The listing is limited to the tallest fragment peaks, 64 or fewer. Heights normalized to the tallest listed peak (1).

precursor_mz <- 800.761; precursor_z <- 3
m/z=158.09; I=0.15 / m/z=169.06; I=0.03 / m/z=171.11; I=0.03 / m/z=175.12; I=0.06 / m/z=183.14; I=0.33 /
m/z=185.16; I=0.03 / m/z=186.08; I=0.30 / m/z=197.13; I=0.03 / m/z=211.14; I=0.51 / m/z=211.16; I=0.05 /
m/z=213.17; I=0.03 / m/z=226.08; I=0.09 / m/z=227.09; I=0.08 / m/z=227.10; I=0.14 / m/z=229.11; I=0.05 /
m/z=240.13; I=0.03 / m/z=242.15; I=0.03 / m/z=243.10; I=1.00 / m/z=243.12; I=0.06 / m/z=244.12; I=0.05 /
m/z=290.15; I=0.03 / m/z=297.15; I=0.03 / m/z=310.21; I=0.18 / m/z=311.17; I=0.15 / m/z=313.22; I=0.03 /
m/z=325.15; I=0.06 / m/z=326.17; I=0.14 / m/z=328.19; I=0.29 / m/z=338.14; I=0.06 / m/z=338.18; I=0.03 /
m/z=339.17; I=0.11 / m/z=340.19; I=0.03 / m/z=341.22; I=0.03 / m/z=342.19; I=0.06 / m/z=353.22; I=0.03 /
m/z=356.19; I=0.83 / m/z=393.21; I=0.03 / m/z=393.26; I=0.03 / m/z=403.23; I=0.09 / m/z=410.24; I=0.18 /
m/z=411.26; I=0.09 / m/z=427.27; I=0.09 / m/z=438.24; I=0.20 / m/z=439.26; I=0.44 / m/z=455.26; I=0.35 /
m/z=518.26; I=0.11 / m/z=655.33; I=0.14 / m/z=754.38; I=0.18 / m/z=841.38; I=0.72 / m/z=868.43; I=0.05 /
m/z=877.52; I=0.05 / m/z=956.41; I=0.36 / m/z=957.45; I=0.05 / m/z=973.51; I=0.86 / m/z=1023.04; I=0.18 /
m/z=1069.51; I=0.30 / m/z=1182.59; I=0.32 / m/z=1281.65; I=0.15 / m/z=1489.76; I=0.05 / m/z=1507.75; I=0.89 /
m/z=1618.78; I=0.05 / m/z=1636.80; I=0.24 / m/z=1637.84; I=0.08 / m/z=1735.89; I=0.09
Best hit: NAGLVPIVEPEVLLDGEHDIDR
Confidence: 99%
Modified residues: none | Elemental formula: C105H170N28O36 | Calculated mass: 2399.2333 Da | Explained intensity: 63% | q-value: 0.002 | Protein's organism: Chlamydomonas reinhardtii
Peak annotations: a2 = 158.09, b2-NH3 = 169.06, y1 = 175.12, internal-EP = 227.10, internal-AGL = 242.15, y2 = 290.15, internal-LVP = 310.21, b4-NH3 = 339.17, b4 = 356.19, y3 = 403.23, a5 = 427.27, b5-NH3 = 438.24, internal-PIVE = 439.26, b5 = 455.26, y4 = 518.26, y13(2+) = 754.38, y7 = 841.38, y15(2+) = 868.43, y8 = 956.41, y17(2+) = 973.51, y18(2+) = 1023.04, y9 = 1069.51, y10 = 1182.59, y11 = 1281.65, y13-H2O = 1489.76, y13 = 1507.75, y14-H2O = 1618.78, y14 = 1636.80, y15 = 1735.89

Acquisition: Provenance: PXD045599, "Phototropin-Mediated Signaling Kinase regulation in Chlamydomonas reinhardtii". The sample was taken from Chlamydomonas reinhardtii. Enzymatic digestion was performed using trypsin. Acquisition was done on TripleTOF 5600.